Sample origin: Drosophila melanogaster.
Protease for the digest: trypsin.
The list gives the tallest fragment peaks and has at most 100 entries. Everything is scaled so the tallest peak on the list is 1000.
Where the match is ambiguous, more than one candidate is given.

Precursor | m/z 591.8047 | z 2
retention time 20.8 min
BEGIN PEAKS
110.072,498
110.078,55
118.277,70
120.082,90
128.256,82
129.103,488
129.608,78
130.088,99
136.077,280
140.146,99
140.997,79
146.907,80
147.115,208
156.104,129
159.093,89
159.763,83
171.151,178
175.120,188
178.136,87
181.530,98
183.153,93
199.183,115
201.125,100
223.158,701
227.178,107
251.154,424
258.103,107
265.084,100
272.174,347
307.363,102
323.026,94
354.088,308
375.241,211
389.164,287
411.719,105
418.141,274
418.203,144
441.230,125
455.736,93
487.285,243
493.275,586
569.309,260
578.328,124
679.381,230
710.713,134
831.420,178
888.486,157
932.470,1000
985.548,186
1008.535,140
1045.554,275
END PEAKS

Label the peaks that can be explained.
932.47 y8, 223.16 a2, 110.07 immonium H, 251.15 b2, 1045.55 y9, 375.24 y3, 175.12 y1, 831.42 y7, 120.08 immonium F

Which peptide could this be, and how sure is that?
HITGFHDSIR
Confidence: very high, 98%

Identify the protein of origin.
Eukaryotic translation initiation factor 3 subunit K (eIF3k, Q9W2D9), residues 134 to 143.

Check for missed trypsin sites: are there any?
It has none.

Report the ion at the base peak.
m/z 932.470 is assigned as y8, that is, the last 8 residues (TGFHDSIR), charge 1+.

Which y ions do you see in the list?
y1, y3, y7, y8 and y9.